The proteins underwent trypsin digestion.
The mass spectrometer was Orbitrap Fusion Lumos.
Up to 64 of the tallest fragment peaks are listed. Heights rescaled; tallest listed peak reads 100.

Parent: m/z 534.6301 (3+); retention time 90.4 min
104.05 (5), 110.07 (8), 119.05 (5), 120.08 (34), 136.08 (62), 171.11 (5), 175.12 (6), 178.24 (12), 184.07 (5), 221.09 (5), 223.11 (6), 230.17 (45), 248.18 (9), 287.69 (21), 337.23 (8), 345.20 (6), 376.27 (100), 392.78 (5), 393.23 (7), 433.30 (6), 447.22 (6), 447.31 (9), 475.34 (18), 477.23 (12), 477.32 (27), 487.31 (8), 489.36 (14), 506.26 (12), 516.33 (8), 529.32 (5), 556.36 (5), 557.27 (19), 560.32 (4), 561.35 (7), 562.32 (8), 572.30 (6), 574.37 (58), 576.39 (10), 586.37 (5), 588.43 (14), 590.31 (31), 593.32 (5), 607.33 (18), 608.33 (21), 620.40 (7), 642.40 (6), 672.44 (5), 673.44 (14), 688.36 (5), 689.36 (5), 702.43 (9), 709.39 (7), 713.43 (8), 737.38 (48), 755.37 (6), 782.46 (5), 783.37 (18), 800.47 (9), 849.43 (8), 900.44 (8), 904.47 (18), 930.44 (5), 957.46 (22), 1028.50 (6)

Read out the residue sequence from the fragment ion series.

Precursor (3+) at m/z 534.6301: neutral mass 1600.868 Da.

Take water plus a proton (19.018) as the start and read the y series from the C-terminus:
y1 376.27: +357.25 = K(+229.16)
y2 477.32: +101.05 = T
y3 574.37: +97.05 = P
y ion 702.43: +128.06 = a gap that fits Q, or A + G (order open)
Last y ion to MH+: 899.45 = a gap that this step does not resolve

b series, reading in from the N-terminus, initial value a proton (1.007):
b2 477.23: +476.22 = a gap that fits C(+57.02) + S, after taking off the terminal +229.16 (order open)
b3 590.31: +113.08 = L/I
b4 737.38: +147.07 = F
b5 900.44: +163.06 = Y
b6 957.46: +57.02 = G
b7 1028.50: +71.04 = A
Last b ion to MH+ minus water: 555.37 = a gap that this step does not resolve

Reading, N- to C-terminus: (476.22 Da)LFYGAPTK[TMT6plex] (unresolved stretches are given as masses). I and L are not distinguished.

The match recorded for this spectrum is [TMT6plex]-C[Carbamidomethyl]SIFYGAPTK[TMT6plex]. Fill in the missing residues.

476.22 = [TMT6plex]-C[Carbamidomethyl]S (calculated 476.226)
Calculated mass 1600.869 Da; observed 1600.868 Da.

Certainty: near certain, 99%
Explained peaks: 120.08 imm(F), 136.08 imm(Y), 221.09 internal YG, 230.17 cleaved tag, 287.69 y3++, 376.27 y1+, 477.23 b2+, 477.32 y2+, 556.36 y3-H2O+, 562.32 a3+, 572.30 b3-H2O+, 574.37 y3+, 590.31 b3+, 702.43 y5+, 709.39 a4+, 737.38 b4+, 900.44 b5+, 957.46 b6+, 1028.50 b7+